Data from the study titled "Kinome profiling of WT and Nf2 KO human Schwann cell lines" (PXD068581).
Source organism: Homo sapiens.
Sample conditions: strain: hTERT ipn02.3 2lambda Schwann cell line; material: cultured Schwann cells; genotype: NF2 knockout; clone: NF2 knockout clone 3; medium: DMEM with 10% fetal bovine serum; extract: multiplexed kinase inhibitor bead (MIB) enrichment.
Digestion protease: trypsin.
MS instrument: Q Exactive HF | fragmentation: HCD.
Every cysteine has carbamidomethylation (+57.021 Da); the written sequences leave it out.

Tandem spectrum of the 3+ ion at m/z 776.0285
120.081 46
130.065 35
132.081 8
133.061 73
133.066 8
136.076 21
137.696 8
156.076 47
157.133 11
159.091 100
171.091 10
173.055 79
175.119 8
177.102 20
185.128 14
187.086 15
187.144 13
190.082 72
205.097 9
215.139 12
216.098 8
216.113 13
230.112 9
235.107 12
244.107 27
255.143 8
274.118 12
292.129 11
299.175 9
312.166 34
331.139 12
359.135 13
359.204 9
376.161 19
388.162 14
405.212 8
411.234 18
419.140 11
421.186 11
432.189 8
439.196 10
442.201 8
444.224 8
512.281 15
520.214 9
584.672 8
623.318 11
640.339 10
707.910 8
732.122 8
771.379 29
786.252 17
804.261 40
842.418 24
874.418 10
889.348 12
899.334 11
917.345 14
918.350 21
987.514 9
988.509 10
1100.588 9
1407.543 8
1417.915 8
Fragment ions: 156.076 is y1, 255.143 is y2, 312.166 is y3, 411.234 is y4, 512.281 is y5, 640.339 is y6, 771.379 is y7, 842.418 is y8, 205.097 is b2, 292.129 is b3, 439.196 is b4, 623.318 is y6-NH3, 187.086 is b2-H2O, 274.118 is b3-H2O, 421.186 is b4-H2O, 177.102 is a2, 405.212 is int(SFVA), 419.140 is int(TSDD), 432.189 is int(AMQT), 120.081 is imm(F)
Sequence: GFSFVAITSDDESQAMQTVGVH
Confidence: confident, 99%
Modified residues: none; Calculated monoisotopic mass: 2325.0583 Da; Matched intensity: 30%; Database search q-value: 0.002; Cleavage: one end was not made by the enzyme; Residues whose order the peaks leave open: G1-F2, V5-Q14